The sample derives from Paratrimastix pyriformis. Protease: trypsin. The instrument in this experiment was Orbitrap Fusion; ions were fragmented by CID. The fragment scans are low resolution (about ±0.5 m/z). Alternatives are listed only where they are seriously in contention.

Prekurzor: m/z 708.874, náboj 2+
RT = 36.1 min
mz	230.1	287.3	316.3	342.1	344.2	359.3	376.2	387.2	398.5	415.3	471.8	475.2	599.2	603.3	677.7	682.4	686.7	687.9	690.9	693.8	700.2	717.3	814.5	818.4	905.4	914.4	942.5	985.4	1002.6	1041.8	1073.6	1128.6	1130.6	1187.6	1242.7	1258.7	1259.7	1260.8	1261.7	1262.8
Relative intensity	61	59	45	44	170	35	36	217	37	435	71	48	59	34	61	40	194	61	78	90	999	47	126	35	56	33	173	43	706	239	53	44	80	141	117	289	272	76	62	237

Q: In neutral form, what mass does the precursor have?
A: From (m/z − 1.00728) × 2 we get 1415.733 Da.

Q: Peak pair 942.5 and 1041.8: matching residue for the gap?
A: Gap of 99.3 observed, consistent with residue mass 99.1 for valine (V).

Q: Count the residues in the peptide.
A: It has 12 residues.

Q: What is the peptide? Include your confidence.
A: {"(tmt)-GGAPSTNQVSNR": 0.99}

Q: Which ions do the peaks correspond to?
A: 287.3: b1, 316.3: a2, 344.2: b2, 376.2: y3, 387.2: a3, 415.3: b3, 475.2: y4, 603.3: y5, 682.4: b6-H2O, 700.2: precursor-H2O++, 717.3: y6, 814.5: b7, 818.4: y7, 905.4: y8, 942.5: b8, 985.4: y9-NH3, 1002.6: y9, 1041.8: b9, 1073.6: y10, 1128.6: b10, 1130.6: y11, 1242.7: b11